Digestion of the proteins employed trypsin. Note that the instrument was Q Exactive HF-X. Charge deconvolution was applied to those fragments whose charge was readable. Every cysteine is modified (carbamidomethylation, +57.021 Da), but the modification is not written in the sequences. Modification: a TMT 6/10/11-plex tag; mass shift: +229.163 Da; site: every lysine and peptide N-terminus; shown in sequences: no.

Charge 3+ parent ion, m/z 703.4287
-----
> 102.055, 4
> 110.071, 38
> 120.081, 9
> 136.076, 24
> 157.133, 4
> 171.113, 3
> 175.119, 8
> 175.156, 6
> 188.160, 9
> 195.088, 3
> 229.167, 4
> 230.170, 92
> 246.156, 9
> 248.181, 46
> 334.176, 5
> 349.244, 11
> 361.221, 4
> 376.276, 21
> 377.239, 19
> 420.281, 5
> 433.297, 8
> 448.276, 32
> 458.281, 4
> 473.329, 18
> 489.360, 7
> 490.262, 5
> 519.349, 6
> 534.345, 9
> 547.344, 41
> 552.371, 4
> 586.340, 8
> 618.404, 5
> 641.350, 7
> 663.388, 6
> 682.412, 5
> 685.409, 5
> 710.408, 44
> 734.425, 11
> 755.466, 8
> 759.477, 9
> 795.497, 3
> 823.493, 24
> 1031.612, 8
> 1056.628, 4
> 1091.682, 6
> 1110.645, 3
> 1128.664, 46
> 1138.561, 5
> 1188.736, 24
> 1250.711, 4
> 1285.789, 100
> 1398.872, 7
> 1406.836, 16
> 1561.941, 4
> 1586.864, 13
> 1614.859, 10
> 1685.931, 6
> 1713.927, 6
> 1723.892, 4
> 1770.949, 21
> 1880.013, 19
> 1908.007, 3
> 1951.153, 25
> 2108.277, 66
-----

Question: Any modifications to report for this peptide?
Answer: No, there is none to report.

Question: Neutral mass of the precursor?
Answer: Multiplying (m/z − 1.00728) by 3 gives a neutral mass of 2107.264 Da.

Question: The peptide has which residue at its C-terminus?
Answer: That is lysine (K).

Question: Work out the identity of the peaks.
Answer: [(376.276, "y1"), (433.297, "y2"), (534.345, "y3"), (663.388, "y4"), (734.425, "y5"), (1091.682, "y6"), (1188.736, "y7"), (1285.789, "y8"), (1398.872, "y9"), (1561.941, "y10"), (377.239, "b1"), (448.276, "b2"), (547.344, "b3"), (710.408, "b4"), (823.493, "b5"), (349.244, "a1"), (420.281, "a2"), (519.349, "a3"), (682.412, "a4"), (795.497, "a5"), (2108.277, "prec"), (171.113, "internal AV"), (334.176, "internal AVY"), (552.371, "internal PPK"), (102.055, "imm(E)"), (120.081, "imm(F)"), (136.076, "imm(Y)"), (230.170, "cleaved tag")]

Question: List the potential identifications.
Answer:
1) FAVYLPPKAETGK (99%)

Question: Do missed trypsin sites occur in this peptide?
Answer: 1 (after K8).

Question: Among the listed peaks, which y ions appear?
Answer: y1, y2, y3, y4, y5, y6, y7, y8, y9 and y10.

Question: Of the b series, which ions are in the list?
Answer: b1, b2, b3, b4 and b5.